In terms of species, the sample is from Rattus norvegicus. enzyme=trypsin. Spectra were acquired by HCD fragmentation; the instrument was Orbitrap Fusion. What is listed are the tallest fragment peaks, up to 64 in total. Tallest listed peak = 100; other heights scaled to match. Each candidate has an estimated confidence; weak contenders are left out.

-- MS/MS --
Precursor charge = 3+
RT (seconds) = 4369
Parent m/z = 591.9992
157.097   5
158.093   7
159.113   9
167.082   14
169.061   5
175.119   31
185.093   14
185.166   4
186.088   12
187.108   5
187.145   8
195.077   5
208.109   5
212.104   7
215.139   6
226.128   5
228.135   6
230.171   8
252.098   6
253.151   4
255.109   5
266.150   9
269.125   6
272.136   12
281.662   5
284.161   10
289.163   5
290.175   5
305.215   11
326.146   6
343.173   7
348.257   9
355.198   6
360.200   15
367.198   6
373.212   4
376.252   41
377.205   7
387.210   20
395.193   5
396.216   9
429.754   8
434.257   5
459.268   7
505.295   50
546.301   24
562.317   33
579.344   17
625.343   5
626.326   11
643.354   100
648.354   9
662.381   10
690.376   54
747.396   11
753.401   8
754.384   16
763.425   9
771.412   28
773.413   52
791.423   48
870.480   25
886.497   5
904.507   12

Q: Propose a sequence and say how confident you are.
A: (+304.21)-AEGQTLVQPSVANR
Probability correct: 99%
Not ruled out: none close

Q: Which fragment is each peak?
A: y1 +R (175.119); y2 +N (289.163); y3 +A (360.200); y4 +V (459.268); y5 +S (546.301); y6 +P (643.354); y7 +Q (771.412); y8 +V (870.480); b1 +(+304.21)-A (376.252); b2 +E (505.295); b3 +G (562.317); b4 +Q (690.376); b5 +T (791.423); b6 +L (904.507); y1-NH3 (158.093); y2-NH3 (272.136); y3-NH3 (343.173); y6-H2O (625.343); y6-NH3 (626.326); y7-H2O (753.401); y7-NH3 (754.384); y7-H2O^2 (377.205); b5-H2O (773.413); b6-H2O (886.497); a1 (348.257); a4 (662.381); a5 (763.425); internal PS-CO (157.097); internal SV-CO (159.113); internal PS-H2O (167.082); internal PS (185.093); internal GQ (186.088); internal SV (187.108); internal TL-CO (187.145); internal TL (215.139); internal VQ (228.135); internal PSV-H2O (266.150); internal PSV (284.161); internal PSVA (355.198); cleaved tag (305.215)

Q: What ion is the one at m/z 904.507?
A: m/z 904.507 is due to b6, that is, the first 6 residues (AEGQTL), charge 1+.

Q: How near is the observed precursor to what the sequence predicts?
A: The calculated m/z comes out at 591.9975, for an error of +2.9 ppm.

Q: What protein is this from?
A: Plakophilin 4 (Pkp4, F1M2K6), residues 149 to 162.

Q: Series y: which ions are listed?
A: y1, y2, y3, y4, y5, y6, y7 and y8.